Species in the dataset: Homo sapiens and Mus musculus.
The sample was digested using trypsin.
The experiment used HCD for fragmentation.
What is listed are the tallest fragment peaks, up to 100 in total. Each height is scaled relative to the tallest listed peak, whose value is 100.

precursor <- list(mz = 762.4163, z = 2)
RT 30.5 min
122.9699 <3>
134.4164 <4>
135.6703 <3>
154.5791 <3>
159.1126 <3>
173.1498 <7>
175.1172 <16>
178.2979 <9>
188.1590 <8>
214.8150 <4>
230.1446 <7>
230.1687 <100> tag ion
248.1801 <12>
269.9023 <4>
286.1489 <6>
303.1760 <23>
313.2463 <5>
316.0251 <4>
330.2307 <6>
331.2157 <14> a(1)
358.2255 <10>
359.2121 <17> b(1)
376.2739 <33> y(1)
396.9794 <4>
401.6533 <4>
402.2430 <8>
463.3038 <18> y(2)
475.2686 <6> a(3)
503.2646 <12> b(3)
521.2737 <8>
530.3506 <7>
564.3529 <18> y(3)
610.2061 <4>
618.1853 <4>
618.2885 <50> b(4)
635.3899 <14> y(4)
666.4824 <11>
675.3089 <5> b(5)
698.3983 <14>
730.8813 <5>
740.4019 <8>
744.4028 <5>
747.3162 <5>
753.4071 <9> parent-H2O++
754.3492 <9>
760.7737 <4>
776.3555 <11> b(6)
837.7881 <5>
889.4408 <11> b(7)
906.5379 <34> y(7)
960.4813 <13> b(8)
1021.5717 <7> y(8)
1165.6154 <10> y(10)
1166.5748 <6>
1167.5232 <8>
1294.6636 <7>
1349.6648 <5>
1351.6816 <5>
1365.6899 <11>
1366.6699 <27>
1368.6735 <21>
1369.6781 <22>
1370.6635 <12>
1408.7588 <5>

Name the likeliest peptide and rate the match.
1) [TMT6plex]-EGSDGTLATSK[TMT6plex] (very high, 99%)

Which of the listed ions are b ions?
b1, b3, b4, b5, b6, b7 and b8.

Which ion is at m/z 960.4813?
The peak at m/z 960.4813 belongs to b(8), i.e. the first 8 residues (EGSDGTLA), charge 1+.